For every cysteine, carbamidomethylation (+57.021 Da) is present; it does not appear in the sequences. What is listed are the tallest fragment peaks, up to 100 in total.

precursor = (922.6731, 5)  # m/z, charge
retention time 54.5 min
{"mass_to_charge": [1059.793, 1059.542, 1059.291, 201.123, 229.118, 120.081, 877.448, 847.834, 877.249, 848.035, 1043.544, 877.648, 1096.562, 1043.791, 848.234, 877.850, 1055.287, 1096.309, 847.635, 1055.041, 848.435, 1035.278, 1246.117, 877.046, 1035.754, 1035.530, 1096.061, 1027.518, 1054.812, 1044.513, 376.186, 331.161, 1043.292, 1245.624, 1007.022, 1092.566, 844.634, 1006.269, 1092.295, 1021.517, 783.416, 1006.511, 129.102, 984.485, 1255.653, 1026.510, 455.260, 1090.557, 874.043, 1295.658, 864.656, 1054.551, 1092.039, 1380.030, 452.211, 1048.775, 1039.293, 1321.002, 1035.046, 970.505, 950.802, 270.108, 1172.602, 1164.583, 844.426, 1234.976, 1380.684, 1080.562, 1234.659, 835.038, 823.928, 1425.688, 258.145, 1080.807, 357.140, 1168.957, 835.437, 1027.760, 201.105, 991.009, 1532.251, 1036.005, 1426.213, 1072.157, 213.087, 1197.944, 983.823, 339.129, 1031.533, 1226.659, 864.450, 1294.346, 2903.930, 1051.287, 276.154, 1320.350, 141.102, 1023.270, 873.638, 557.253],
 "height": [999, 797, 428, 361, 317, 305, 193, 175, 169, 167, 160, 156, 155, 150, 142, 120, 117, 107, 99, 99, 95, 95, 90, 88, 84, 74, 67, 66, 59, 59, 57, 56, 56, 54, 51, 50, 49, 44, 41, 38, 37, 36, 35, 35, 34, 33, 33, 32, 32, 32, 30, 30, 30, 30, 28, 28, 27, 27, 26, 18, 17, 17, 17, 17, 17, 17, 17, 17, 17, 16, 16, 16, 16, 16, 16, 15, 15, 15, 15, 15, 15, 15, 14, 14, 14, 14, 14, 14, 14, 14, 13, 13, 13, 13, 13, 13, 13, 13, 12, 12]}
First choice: DLFPDGSISSSTKLVLVNM(ox)VYFKGQWDREFKKENTKEEK
How sure: 90%
Calculated monoisotopic mass: 4608.3210 Da
Mass error: +1.8 ppm
Explained intensity: 35%
Bonds covered: 12 of 38
Taxon: Homo sapiens
Measured neutral mass: 4608.329 Da
Stretches of unproven order: D1-L2, P4-I8, S9-L14, N18-V20, Y21-F22, G24-D27, R28-E37, E38-K39
Peak identities: 120.081 = imm(F) | 129.102 = y1-H2O+ | 201.123 = a2+ | 229.118 = b2+ | 258.145 = y2-H2O+ | 276.154 = y2+ | 376.186 = b3+ | 783.416 = y12++ | 847.635 = y36^5 | 847.834 = y36^5 iso1 | 848.035 = y36^5 iso2 | 848.234 = y36^5 iso3 | 877.046 = y37^5 | 877.249 = y37^5 iso1 | 877.448 = y37^5 iso2 | 877.648 = y37^5 iso3 | 950.802 = y22+++ | 983.823 = y23+++ | 1021.517 = y24+++ | 1026.510 = y16++ | 1054.551 = y25+++ | 1090.557 = y17++ | 1245.624 = y19++ | 1246.117 = y19++ iso1 | 1255.653 = y31+++ | 1425.688 = y22++

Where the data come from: Sampled organism(s): Homo sapiens. Proteolytic enzyme: trypsin. Fragmented by HCD.